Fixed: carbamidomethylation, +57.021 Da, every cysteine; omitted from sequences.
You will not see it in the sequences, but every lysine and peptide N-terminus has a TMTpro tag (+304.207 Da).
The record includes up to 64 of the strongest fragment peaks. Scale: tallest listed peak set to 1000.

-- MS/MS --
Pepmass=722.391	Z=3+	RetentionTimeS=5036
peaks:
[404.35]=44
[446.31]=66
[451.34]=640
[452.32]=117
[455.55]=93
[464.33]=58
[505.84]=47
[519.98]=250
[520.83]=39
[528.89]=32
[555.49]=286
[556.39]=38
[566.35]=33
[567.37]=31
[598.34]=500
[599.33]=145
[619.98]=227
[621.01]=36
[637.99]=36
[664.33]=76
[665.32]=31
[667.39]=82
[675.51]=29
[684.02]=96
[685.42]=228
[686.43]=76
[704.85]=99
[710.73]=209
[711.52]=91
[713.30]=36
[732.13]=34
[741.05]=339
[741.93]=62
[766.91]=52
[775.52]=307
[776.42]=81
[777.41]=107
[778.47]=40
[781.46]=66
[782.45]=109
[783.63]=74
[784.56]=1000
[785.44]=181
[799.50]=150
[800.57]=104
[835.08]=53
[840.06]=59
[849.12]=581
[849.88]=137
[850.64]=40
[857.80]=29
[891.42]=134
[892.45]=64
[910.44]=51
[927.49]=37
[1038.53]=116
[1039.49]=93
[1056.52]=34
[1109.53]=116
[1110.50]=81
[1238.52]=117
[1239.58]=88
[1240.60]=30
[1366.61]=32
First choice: DMILNFAEQNSFK, very high, 99%
Elemental formula: C85[13C]14H155N19[15N]4O28S
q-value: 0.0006
Taxon: Homo sapiens
Measured neutral mass: 2164.151 Da
Order taken from the database: D1-I3
Ions assigned:
- b11^2, 784.56
- y1, 451.34
- b12-H2O^2, 849.12
- y2, 598.34
- b10^2, 741.05
- b11-H2O^2, 775.52
- b7^2 or y7-H2O^2, 555.49
- b6^2 or y6-H2O^2, 519.98
- y3, 685.42
- b8^2, 619.98
- y4, 799.50
- y2 iso1, 599.33
- b5, 891.42
- y1 iso1, 452.32
- b8, 1238.52
- b7, 1109.53
- b6, 1038.53
- y4-NH3, 782.45
- b4, 777.41
- b9^2, 684.02
- b6 iso1, 1039.49
- b8 iso1, 1239.58
- y3-H2O, 667.39
- b7 iso1, 1110.50
- y3 iso1, 686.43
- b3, 664.33
- y4-H2O, 781.46
- b5 iso1, 892.45
- y5^2, 464.33
- y5-NH3, 910.44
- b4 iso1, 778.47
- y5, 927.49
- y8^2, 637.99
- y6, 1056.52
- y6^2, 528.89
- b9, 1366.61
- b3 iso1, 665.32
- b12^2, 857.80

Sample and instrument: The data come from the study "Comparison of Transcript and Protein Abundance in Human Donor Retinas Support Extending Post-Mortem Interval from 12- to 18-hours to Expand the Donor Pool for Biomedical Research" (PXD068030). Sample: Homo sapiens. Recorded for this sample: material: retina (macular punch inferior to fovea); mixed in multiplex: post-mortem interval 12 h and 18 h, 7 donors; fraction: high pH fraction 31% acetonitrile. The peptides result from digestion with trypsin. Which instrument and fragmentation? Orbitrap Eclipse and CID. Expect fragment mass errors of up to 0.5 m/z.